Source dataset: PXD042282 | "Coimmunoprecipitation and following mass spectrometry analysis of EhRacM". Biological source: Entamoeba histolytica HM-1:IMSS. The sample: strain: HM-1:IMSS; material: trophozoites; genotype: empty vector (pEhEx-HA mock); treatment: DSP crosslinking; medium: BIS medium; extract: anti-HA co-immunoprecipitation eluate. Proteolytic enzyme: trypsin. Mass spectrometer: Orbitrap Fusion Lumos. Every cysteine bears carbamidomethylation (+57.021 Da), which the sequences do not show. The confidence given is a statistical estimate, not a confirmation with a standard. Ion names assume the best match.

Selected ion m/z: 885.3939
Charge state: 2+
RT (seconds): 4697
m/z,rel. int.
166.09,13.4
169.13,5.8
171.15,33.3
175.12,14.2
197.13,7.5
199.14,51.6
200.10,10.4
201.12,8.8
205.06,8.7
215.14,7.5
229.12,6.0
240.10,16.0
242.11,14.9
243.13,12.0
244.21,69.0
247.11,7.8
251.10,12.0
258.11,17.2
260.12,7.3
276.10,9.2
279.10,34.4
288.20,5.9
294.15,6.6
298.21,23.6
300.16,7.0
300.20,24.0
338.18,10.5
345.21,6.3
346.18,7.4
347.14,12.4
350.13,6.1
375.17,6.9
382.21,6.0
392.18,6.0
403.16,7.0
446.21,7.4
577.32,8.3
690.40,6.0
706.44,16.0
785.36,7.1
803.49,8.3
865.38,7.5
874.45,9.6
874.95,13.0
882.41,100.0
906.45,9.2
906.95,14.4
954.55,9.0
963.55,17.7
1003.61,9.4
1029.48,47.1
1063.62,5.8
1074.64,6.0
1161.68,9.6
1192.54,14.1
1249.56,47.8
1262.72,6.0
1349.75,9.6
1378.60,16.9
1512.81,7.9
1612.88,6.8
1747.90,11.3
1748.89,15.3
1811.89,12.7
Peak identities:
- y1 +R, 175.12
- y2 +Y, 338.18
- y6, 785.36
- y7 +P, 882.41
- y8 +F, 1029.48
- y9 +Y, 1192.54
- y10 +G, 1249.56
- y11 +E, 1378.60
- b2 +YD, 279.10
- b3 +L, 392.18
- y7-NH3, 865.38
- a2, 251.10
- LEG internal, 300.16
- EGY internal, 350.13
Leading candidate: YDLEGYFPGFNEYR [0.99]
PTMs: none
Formula: C84H108N18O25
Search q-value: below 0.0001
Observed mass: 1768.773 Da